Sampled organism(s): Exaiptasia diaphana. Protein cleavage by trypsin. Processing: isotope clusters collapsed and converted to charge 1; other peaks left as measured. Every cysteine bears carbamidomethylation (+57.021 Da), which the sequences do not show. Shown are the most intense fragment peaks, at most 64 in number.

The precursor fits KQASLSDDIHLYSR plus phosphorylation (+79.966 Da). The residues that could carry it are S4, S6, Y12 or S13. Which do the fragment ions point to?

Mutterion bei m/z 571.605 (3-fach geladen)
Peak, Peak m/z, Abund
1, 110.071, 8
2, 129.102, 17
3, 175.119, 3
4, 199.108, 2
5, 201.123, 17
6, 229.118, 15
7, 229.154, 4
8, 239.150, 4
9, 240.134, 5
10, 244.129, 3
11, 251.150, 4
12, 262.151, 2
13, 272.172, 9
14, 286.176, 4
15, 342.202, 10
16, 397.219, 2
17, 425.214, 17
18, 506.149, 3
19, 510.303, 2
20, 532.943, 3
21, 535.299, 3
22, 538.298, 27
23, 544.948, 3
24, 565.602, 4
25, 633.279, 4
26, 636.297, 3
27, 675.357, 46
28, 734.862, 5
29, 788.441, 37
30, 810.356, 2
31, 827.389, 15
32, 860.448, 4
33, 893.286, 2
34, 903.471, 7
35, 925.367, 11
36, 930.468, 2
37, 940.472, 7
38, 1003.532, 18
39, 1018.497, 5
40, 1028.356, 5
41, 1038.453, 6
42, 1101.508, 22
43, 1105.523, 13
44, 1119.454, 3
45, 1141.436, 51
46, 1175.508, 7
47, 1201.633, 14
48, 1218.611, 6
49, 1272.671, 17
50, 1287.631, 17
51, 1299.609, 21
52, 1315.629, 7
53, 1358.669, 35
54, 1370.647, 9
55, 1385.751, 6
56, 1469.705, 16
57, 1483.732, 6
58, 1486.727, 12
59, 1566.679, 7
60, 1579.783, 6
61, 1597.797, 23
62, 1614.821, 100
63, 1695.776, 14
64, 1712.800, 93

So it is S4: KQAS(ph)LSDDIHLYSR. Evidence: y9 at 1105.523 and y10 at 1218.611. Fits S4. Does not fit S6. A fit to y4 at 538.298, y5 at 675.357 and y6 at 788.441 is obtained with S4 and not with Y12. Compatible with y4 at 538.298, y5 at 675.357 and y6 at 788.441: S4. Not compatible: S13.

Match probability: 99%
Explained peaks:
ion	m/z
H immonium	110.071
y1	175.119
b2-H2O	239.150
b2-NH3	240.134
y2	262.151
b4-H3PO4	397.219
y3	425.214
b5-H3PO4	510.303
y4	538.298
precursor-H2O+++	565.602
y5	675.357
y6	788.441
b8-H3PO4	827.389
y7	903.471
b8	925.367
b9-H3PO4	940.472
y8	1018.497
b9	1038.453
y9	1105.523
b10	1175.508
y10	1218.611
y11-H3PO4	1287.631
y12-H3PO4	1358.669
y13-H3PO4	1486.727
precursor	1712.800